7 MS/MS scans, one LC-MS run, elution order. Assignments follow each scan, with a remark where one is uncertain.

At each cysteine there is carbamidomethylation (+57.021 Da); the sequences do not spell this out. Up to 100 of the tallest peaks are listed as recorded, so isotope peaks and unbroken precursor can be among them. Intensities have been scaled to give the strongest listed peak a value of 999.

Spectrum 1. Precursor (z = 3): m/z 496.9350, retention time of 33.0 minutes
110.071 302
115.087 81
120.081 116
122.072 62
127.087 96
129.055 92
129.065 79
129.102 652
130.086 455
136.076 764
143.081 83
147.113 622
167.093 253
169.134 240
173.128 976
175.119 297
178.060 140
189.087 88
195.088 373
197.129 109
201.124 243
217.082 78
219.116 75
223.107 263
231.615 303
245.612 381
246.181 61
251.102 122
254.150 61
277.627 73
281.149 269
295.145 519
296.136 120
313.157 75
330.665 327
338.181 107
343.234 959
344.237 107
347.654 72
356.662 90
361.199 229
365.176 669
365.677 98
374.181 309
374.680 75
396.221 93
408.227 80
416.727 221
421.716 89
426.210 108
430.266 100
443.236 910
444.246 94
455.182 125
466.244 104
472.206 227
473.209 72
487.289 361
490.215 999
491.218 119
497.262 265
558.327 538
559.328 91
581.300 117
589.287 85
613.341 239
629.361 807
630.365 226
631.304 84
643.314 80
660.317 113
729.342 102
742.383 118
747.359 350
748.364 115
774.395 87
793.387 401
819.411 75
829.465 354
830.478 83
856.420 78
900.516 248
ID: GHGTHVASIAAGSPVK (prob. 99%)
Mods: none | Theoretical neutral mass: 1487.7845 Da | Order not shown by the fragments: G1-H2, G3-H5
Annotation: 147.113 = y1 | 246.181 = y2 | 343.234 = y3 | 430.266 = y4 | 487.289 = y5 | 558.327 = y6 | 629.361 = y7 | 900.516 = y10 | 195.088 = b2 | 490.215 = b5 | 245.612 = b5^2+ | 589.287 = b6 | 295.145 = b6^2+ | 660.317 = b7 | 330.665 = b7^2+ | 747.359 = b8 | 374.181 = b8^2+ | 466.244 = b10^2+ | 129.102 = y1-18 | 130.086 = y1-17 | 472.206 = b5-18 | 729.342 = b8-18 | 365.176 = b8-18^2+ | 421.716 = b9-18^2+ | 167.093 = a2 | 115.087 = internal AA-28 | 129.065 = internal AG | 143.081 = internal AA | 169.134 = internal PV-28 | 173.128 = internal SI-28 | 197.129 = internal PV | 201.124 = internal SI | 296.136 = internal HGT | 338.181 = internal THV | 110.071 = immonium H | 344.237 = y3 M+1 | 365.677 = b8-18^2+ M+1 | 374.680 = b8^2+ M+1 | 473.209 = b5-18 M+1 | 491.218 = b5 M+1 | 559.328 = y6 M+1 | 630.365 = y7 M+1 | 748.364 = b8 M+1

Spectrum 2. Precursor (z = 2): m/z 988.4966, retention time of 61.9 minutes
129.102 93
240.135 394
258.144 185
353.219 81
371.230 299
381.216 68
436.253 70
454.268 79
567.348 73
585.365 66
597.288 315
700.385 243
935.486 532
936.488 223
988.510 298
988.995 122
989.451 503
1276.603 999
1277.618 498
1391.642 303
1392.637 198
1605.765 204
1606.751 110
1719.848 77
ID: EKITIDPEDPAAVSEYAK (prob. 90%)
Mods: none | Theoretical neutral mass: 1974.9786 Da | Protein match: ATP synthase 24 kDa subunit, mitochondrial (LOC101262000, A0A494G8J8) | Species: Solanum lycopersicum | Order not shown by the fragments: E1-K2, T4-I5, P7-D9, P10-V13, S14-E15, Y16-K18
Annotation: 381.216 = y3 | 597.288 = y5 | 935.486 = y9 | 1276.603 = y12 | 1391.642 = y13 | 1605.765 = y15 | 258.144 = b2 | 371.230 = b3 | 585.365 = b5 | 700.385 = b6 | 129.102 = y1-18 | 240.135 = b2-18 | 353.219 = b3-18 | 454.268 = b4-18 | 567.348 = b5-18 | 936.488 = y9 M+1 | 1277.618 = y12 M+1 | 1392.637 = y13 M+1

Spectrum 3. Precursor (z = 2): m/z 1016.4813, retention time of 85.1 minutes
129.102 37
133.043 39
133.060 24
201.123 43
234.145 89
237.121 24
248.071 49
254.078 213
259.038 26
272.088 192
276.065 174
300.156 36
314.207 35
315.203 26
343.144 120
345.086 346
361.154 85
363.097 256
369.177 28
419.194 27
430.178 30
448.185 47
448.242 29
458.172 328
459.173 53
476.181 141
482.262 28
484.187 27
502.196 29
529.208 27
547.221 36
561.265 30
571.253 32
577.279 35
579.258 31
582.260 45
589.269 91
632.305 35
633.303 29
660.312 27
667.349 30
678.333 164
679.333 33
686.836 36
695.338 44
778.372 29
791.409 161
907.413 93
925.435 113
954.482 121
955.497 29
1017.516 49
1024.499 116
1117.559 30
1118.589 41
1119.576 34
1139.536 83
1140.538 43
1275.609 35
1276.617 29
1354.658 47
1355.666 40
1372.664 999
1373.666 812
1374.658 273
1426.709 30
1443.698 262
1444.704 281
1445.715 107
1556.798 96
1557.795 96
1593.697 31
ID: DCSLLAPGTYYLTEVDSK (prob. 99%)
Mods: only the fixed ones | Theoretical neutral mass: 2030.9507 Da | Order not shown by the fragments: D1-C2, G8-T9, V15-D16, S17-K18
Annotation: 234.145 = y2 | 448.242 = y4 | 577.279 = y5 | 678.333 = y6 | 791.409 = y7 | 954.482 = y8 | 1117.559 = y9 | 1275.609 = y11 | 1372.664 = y12 | 686.836 = y12^2+ | 1443.698 = y13 | 1556.798 = y14 | 276.065 = b2 | 363.097 = b3 | 476.181 = b4 | 589.269 = b5 | 660.312 = b6 | 1354.658 = b12 | 129.102 = y1-18 | 345.086 = b3-18 | 458.172 = b4-18 | 571.253 = b5-18 | 248.071 = a2 | 448.185 = a4 | 632.305 = a6 | 201.123 = internal SL | 314.207 = internal SLL | 343.144 = internal CSL-18 | 361.154 = internal CSL | 419.194 = internal PGTY | 582.260 = internal PGTYY | 695.338 = internal PGTYYL | 133.043 = immonium C(cam) | 459.173 = b4-18 M+1 | 633.303 = a6 M+1 | 679.333 = y6 M+1 | 1276.617 = y11 M+1 | 1355.666 = b12 M+1 | 1373.666 = y12 M+1 | 1374.658 = y12 M+2 | 1444.704 = y13 M+1 | 1445.715 = y13 M+2 | 1557.795 = y14 M+1

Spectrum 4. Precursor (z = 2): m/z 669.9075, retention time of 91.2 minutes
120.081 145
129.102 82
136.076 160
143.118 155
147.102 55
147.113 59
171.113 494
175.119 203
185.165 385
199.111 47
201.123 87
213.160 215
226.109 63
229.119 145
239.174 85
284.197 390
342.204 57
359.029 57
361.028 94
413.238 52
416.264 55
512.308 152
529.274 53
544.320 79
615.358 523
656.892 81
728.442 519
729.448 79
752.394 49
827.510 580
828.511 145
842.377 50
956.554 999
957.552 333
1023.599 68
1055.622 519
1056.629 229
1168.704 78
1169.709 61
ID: VALVEVLAQQIR (prob. 99%)
Mods: none | Theoretical neutral mass: 1337.8031 Da | Protein match: Chloride channel protein (A0A3Q7EPM6) | Species: Solanum lycopersicum | Order not shown by the fragments: V1-A2, Q10-I11
Annotation: 175.119 = y1 | 416.264 = y3 | 544.320 = y4 | 615.358 = y5 | 728.442 = y6 | 827.510 = y7 | 956.554 = y8 | 1055.622 = y9 | 1168.704 = y10 | 171.113 = b2 | 284.197 = b3 | 512.308 = b5 | 143.118 = a2 | 185.165 = internal LV-28 | 201.123 = internal VE-28 | 213.160 = internal LV | 229.119 = internal VE | 342.204 = internal LVE | 413.238 = internal ALVE | 729.448 = y6 M+1 | 828.511 = y7 M+1 | 957.552 = y8 M+1 | 1056.629 = y9 M+1 | 1169.709 = y10 M+1

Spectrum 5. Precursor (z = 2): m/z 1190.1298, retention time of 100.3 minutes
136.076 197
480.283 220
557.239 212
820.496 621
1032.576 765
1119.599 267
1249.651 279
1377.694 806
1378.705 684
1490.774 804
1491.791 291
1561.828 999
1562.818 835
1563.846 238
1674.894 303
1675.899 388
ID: IGNGYSLIAIEESPDGGLIGYLK (prob. 90%)
Mods: none | Theoretical neutral mass: 2378.2369 Da | Protein match: Alpha-glucosidase (LOC101256971, A0A3Q7GFG8) | Species: Solanum lycopersicum | Order not shown by the fragments: I1-L7, P14-D15, G16-I19, G20-K23
Annotation: 480.283 = y4 | 820.496 = y8 | 1032.576 = y10 | 1119.599 = y11 | 1377.694 = y13 | 1490.774 = y14 | 1561.828 = y15 | 1674.894 = y16 | 136.076 = immonium Y | 1378.705 = y13 M+1 | 1562.818 = y15 M+1 | 1675.899 = y16 M+1

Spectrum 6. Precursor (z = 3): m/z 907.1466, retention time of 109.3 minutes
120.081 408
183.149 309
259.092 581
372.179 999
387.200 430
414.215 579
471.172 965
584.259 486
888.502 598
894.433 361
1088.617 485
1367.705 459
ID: EELVPEDELPNVGPITVTDIEVALK (prob. 60%)
Annotation: 888.502 = y8 | 1088.617 = y10 | 259.092 = b2 | 372.179 = b3 | 471.172 = internal PEDE | 584.259 = internal PEDEL

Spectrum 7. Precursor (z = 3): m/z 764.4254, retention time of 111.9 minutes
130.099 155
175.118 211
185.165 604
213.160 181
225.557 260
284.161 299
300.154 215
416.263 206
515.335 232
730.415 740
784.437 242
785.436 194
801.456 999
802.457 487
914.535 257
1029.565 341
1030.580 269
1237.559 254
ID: LTQTYLTLSLQDIANTVQLR (prob. 90%)
Mods: none | Theoretical neutral mass: 2290.2533 Da | Protein match: COP9 signalosome complex subunit 3 (CSN3, A0A3Q7FDZ3) | Species: Solanum lycopersicum | Order not shown by the fragments: L1-Q11, N15-T16, Q18-L19
Annotation: 175.118 = y1 | 416.263 = y3 | 515.335 = y4 | 730.415 = y6 | 801.456 = y7 | 914.535 = y8 | 1029.565 = y9 | 784.437 = y7-17 | 300.154 = internal DIA | 785.436 = y7-17 M+1 | 802.457 = y7 M+1

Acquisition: The sample was prepared from Solanum lycopersicum. Recorded for this sample: strain: Micro-Tom; material: stamens from 10 mm floral buds. Enzyme used for proteolysis: trypsin. Measurements were performed with Q Exactive as the instrument.